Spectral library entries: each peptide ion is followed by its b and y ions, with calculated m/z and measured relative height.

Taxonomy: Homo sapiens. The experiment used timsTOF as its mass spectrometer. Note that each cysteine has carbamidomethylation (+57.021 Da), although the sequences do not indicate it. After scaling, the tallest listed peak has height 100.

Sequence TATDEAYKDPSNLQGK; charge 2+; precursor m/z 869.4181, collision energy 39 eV
389.167	46	b4
445.277	100	y4
518.209	19	b5
559.320	24	y5
589.246	34	b6
743.405	81	y7
752.310	37	b7
858.432	48	y8
880.405	29	b8
986.527	62	y9
995.432	46	b9
1220.627	40	y11
1464.697	21	y13
1534.702	27	b14

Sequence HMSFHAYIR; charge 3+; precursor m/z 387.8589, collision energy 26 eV
269.107	24	b2
288.203	28	y2
320.637	56	b5 2+
330.185	41	y5 2+
356.139	19	b3
451.266	43	y3
503.207	37	b4
512.755	38	y8 2+
522.303	100	y4
659.362	33	y5
711.303	14	b6
893.463	37	y7

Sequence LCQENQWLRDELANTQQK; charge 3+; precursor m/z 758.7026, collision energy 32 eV
274.122	18	b2
402.181	40	b3
403.230	38	y3
531.223	31	b4
601.810	45	y10 2+
614.798	53	b9 2+
618.321	66	y5
645.266	42	b5
658.352	53	y11 2+
689.358	37	y6
736.833	25	b11 2+
751.392	38	y12 2+
773.325	34	b6
793.375	58	b12 2+
802.442	36	y7
815.421	44	y13 2+
828.894	27	b13 2+
872.442	30	y14 2+
885.915	64	b14 2+
931.484	46	y8
936.964	25	y15 2+
959.404	19	b7
1000.468	41	b16 2+
1000.993	100	y16 2+
1046.511	28	y9
1064.497	40	b17 2+
1072.488	32	b8
1081.008	48	y17 2+

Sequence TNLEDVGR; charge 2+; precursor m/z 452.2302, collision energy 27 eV
216.098	14	b2
232.140	15	y2
329.182	11	b3
331.209	18	y3
446.236	38	y4
458.225	4	b4
573.251	13	b5
575.278	65	y5
688.362	100	y6
802.405	6	y7

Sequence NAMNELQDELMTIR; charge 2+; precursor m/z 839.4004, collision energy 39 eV
389.251	100	y3
431.171	32	b4
520.291	44	y4
560.213	38	b5
633.375	20	y5
673.297	25	b6
762.418	23	y6
801.356	43	b7
877.445	58	y7
1005.503	20	y8
1045.426	13	b9
1118.587	17	y9
1247.630	34	y10
1361.673	18	y11
1492.713	21	y12
1503.682	22	b13

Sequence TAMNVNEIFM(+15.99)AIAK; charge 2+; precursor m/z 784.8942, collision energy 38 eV
218.150	39	y2
304.133	66	b3
331.234	39	y3
402.271	71	y4
418.175	66	b4
517.244	100	b5
549.307	32	y5
631.287	30	b6
696.375	89	y6
760.329	47	b7
809.459	36	y7
873.413	26	b8
938.502	91	y8
1020.482	19	b9
1052.544	92	y9
1151.613	56	y10
1167.517	21	b10
1238.554	20	b11
1265.656	48	y11
1351.638	14	b12
1396.696	24	y12

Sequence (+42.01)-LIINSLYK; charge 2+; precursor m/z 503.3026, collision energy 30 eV
310.176	84	y2
423.260	48	y3
510.292	100	y4
624.335	64	y5
737.419	42	y6
850.503	44	y7

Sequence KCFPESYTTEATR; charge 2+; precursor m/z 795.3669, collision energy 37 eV
289.133	45	b2
347.204	100	y3
436.201	92	b3
476.246	55	y4
749.329	49	b6
841.405	83	y7
928.437	51	y8
1154.532	29	y10
1301.601	39	y11
1461.631	44	y12

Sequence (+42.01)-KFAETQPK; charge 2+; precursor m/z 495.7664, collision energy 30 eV
244.166	100	y2
372.224	56	y3
473.272	29	y4
518.261	32	b4
602.314	47	y5
619.309	27	b5
673.352	76	y6
747.367	96	b6
820.420	81	y7
844.420	42	b7

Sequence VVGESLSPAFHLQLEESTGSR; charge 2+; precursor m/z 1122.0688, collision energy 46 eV
472.240	100	b5
507.252	76	y5
585.324	22	b6
636.295	38	y6
672.356	52	b7
769.409	51	b8
840.446	44	b9
987.515	35	b10
1124.573	71	b11
1365.716	37	b13

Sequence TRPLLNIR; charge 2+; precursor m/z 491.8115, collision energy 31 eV
258.156	49	b2
402.246	34	y3
468.293	100	b4
515.330	52	y4
581.377	36	b5
628.414	44	y5
695.420	23	b6
725.467	80	y6
808.504	27	b7

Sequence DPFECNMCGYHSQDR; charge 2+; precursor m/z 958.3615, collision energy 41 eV
290.146	42	y2
489.198	29	b4
505.237	44	y4
642.295	100	y5
763.272	20	b6
862.380	22	y7
1267.494	49	y10
1411.486	35	b11
1427.525	50	y11

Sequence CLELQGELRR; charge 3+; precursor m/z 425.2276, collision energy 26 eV
379.717	85	y6 2+
403.165	64	b3
436.259	100	y7 2+
444.304	42	y3
500.780	93	y8 2+
557.322	80	y9 2+
630.368	44	y5

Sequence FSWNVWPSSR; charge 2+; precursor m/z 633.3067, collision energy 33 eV
235.108	16	b2
262.151	20	y2
349.183	10	y3
421.187	5	b3
446.236	68	y4
535.230	25	b4
632.315	100	y5
634.298	22	b5
731.383	29	y6
820.378	9	b6
845.426	35	y7
917.430	5	b7
1031.506	13	y8
1091.495	11	b9
1118.538	7	y9